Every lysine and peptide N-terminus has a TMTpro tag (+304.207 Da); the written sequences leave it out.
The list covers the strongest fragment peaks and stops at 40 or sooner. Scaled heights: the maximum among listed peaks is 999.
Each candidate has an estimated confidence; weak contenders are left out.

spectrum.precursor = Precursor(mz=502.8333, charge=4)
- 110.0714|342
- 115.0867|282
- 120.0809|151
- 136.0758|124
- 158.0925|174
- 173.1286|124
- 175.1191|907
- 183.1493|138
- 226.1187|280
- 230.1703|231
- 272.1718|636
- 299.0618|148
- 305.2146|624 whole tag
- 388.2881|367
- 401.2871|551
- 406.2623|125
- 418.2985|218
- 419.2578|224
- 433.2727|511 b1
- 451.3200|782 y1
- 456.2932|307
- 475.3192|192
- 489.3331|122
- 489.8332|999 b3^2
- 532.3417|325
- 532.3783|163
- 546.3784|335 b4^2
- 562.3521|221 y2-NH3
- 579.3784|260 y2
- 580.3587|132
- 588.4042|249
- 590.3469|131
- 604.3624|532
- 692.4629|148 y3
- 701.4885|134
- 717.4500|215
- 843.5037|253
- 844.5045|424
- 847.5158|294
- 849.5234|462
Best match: QLKLPQIQK, 0.99
Modified residues: only the fixed ones
Calculated monoisotopic mass: 2007.3026 Da
Precursor mass error: +0.7 ppm
Share of listed intensity explained: 30%
Backbone bonds with an ion: 6 of 8
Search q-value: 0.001
Protein match: Charged multivesicular body protein 2a (CHMP2A, O43633)
Position in protein: 116-124
Precursor neutral mass: 2007.304 Da
Stretches of unproven order: L2-K3, P5-Q6

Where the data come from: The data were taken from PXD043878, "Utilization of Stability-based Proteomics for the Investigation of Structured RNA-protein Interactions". Material from Homo sapiens was analysed. The sample: strain: LNCaP; material: nuclear lysate. Digestion of the proteins employed trypsin. The mass spectrometer used was Orbitrap Exploris 480, with HCD as the fragmentation method.